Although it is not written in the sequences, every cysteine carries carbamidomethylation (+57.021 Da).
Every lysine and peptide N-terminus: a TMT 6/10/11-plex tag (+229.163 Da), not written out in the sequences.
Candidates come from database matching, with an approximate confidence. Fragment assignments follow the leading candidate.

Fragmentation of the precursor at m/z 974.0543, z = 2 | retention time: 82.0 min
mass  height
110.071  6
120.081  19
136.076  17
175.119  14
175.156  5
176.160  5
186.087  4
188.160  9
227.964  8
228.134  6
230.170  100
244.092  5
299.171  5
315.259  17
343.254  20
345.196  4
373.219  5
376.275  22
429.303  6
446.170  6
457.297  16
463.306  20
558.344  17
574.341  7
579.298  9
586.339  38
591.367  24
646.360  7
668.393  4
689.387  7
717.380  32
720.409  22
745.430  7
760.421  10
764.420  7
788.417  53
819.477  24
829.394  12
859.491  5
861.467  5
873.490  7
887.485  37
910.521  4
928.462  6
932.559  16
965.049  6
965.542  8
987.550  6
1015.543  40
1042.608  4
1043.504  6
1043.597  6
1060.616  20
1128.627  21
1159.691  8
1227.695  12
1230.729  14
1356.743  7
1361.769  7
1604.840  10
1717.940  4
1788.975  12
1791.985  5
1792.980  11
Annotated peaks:
230.170 → intact tag
788.417 → b5
1015.543 → b7
586.339 → b3
887.485 → b6
717.380 → b4
591.367 → y3
819.477 → y5
720.409 → y4
376.275 → y1
1128.627 → b8
343.254 → b1
463.306 → y2
1060.616 → y7
315.259 → a1
558.344 → a3
457.297 → b2
932.559 → y6
1230.729 → y9
1227.695 → b9
760.421 → a5
1604.840 → y12
965.542 → precursor-NH3^2
1159.691 → y8
1361.769 → y10
574.341 → y3-NH3
1356.743 → b10
689.387 → a4
1043.597 → y7-NH3
987.550 → a7
446.170 → internal-NEMA
965.049 → precursor-H2O^2
429.303 → a2
228.134 → internal-VQ
859.491 → a6
244.092 → internal-NE
299.171 → internal-AVQ
1042.608 → y7-H2O
Match: INEMAVQIVEQSK (99%)
Modifications: only the fixed ones | Chemical formula: C79[13C]8H149N19[15N]2O26S | Matched intensity: 77% | Protein: T-complex protein 1 subunit eta (CCT7, Q9VHL2) | Protein positions: 135-147 | Taxon: Drosophila melanogaster

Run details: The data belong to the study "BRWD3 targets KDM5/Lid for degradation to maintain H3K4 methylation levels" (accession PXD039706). The analysed material came from Drosophila melanogaster. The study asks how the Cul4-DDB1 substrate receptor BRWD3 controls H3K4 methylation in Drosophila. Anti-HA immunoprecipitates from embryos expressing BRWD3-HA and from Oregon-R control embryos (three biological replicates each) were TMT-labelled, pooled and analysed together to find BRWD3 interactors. Recorded for this sample: material: embryos; time: 18-24 h after egg laying; extract: anti-HA immunoprecipitation; mixed conditions: BRWD3-HA IP and Oregon-R control IP, 3 replicates each. Cleaved with trypsin. Instrument: Orbitrap Fusion (fragmentation by HCD).